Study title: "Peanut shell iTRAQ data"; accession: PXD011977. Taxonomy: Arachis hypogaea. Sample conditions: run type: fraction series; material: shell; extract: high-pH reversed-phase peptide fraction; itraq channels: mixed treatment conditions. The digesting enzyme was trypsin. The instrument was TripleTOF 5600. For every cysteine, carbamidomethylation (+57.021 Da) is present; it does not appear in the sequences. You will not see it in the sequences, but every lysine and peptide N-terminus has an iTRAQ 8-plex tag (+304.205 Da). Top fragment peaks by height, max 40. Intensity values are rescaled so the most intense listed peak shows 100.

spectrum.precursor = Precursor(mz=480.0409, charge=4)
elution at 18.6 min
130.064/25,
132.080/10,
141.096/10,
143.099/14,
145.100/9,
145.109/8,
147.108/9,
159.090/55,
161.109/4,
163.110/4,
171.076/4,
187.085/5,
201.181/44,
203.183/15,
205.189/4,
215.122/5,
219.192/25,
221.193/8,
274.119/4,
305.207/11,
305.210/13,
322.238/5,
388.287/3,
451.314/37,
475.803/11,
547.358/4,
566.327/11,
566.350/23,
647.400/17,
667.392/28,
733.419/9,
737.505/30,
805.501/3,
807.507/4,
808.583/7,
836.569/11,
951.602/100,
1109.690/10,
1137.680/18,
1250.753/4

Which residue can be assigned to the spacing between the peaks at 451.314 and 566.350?
The gap is 115.036, which matches aspartate (D), residue mass 115.027.

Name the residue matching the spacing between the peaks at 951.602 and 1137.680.
The spacing of 186.078 matches tryptophan (W), whose residue mass is 186.079.

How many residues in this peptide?
Its length is 8 residues.

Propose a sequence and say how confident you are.
KVDWLTDK [0.99]

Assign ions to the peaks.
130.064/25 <n/a>,
132.080/10 <n/a>,
141.096/10 <n/a>,
143.099/14 <n/a>,
145.100/9 <n/a>,
145.109/8 <n/a>,
147.108/9 <n/a>,
159.090/55 <Imm-W>,
161.109/4 <n/a>,
163.110/4 <n/a>,
171.076/4 <n/a>,
187.085/5 <n/a>,
201.181/44 <n/a>,
203.183/15 <n/a>,
205.189/4 <n/a>,
215.122/5 <n/a>,
219.192/25 <n/a>,
221.193/8 <n/a>,
274.119/4 <n/a>,
305.207/11 <n/a>,
305.210/13 <tag ion>,
322.238/5 <n/a>,
388.287/3 <n/a>,
451.314/37 <y1>,
475.803/11 <n/a>,
547.358/4 <n/a>,
566.327/11 <n/a>,
566.350/23 <y2>,
647.400/17 <n/a>,
667.392/28 <y3>,
733.419/9 <n/a>,
737.505/30 <b1>,
805.501/3 <n/a>,
807.507/4 <n/a>,
808.583/7 <a2>,
836.569/11 <b2>,
951.602/100 <b3>,
1109.690/10 <a4>,
1137.680/18 <b4>,
1250.753/4 <b5>

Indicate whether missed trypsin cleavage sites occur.
After K1; 1 in total.

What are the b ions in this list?
b1, b2, b3, b4 and b5.

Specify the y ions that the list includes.
y1, y2 and y3.